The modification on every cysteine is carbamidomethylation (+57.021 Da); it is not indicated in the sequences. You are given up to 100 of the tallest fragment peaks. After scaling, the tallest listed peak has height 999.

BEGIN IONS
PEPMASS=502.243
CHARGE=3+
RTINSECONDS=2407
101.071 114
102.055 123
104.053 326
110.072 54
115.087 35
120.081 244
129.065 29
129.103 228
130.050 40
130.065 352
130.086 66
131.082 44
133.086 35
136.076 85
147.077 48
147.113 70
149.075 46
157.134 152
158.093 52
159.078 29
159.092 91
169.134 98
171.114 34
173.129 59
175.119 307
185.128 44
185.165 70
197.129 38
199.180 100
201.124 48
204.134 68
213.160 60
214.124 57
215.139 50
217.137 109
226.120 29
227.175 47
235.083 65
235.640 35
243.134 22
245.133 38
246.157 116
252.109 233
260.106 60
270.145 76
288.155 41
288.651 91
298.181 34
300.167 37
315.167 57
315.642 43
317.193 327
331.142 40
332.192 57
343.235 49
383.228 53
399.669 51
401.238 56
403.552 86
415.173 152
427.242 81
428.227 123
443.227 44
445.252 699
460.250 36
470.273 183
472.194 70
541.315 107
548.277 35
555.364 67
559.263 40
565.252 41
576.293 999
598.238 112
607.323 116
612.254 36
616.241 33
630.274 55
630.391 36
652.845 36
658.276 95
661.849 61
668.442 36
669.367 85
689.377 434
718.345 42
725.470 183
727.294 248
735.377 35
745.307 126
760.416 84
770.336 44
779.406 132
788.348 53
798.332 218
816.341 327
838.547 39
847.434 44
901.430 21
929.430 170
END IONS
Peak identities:
y1	175.119
y2	246.157
y3	317.193
y4	445.252
y5	576.293
y5^2	288.651
y6	689.377
y7	760.416
b2	252.109
b3	415.173
b4	472.194
b5	658.276
b6	745.307
b7	816.341
b8	929.430
y1-NH3	158.093
y3-NH3	300.167
y4-H2O	427.242
y4-NH3	428.227
y5-NH3	559.263
b2-NH3	235.083
b6-H2O	727.294
b7-H2O	798.332
b7-H2O^2	399.669
a7	788.348
a8	901.430
int. SA-CO	131.082
int. AL-CO	157.134
int. SA	159.078
int. AL	185.128
int. LM-CO	217.137
int. LM	245.133
int. MQ	260.106
int. GWS	331.142
Q immonium	101.071
M immonium	104.053
H immonium	110.072
Y immonium	136.076
W immonium	159.092
Likeliest peptide: NHYGWSALMQAAR [very strong]
Modified residues: none
Calculated mass: 1503.7041 Da
Intensity explained: 60%
Bonds covered: 11 of 12
Protein: Ankyrin repeat and SAM domain-containing protein 6 (ANKS6, Q68DC2)
Protein positions: 108-120
Precursor neutral mass: 1503.707 Da
Order not shown by the fragments: N1-H2

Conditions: The sample was sourced from Homo sapiens. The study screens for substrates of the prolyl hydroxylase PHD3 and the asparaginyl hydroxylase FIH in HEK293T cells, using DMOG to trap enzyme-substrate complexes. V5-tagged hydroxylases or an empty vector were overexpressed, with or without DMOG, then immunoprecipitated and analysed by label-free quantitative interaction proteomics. Recorded for this sample: strain: HEK293T; medium: DMEM with 10% fetal calf serum and 2 mM glutamine; method: Q Exactive, HCD, label-free. Proteins were proteolysed with trypsin. Fragmentation = HCD.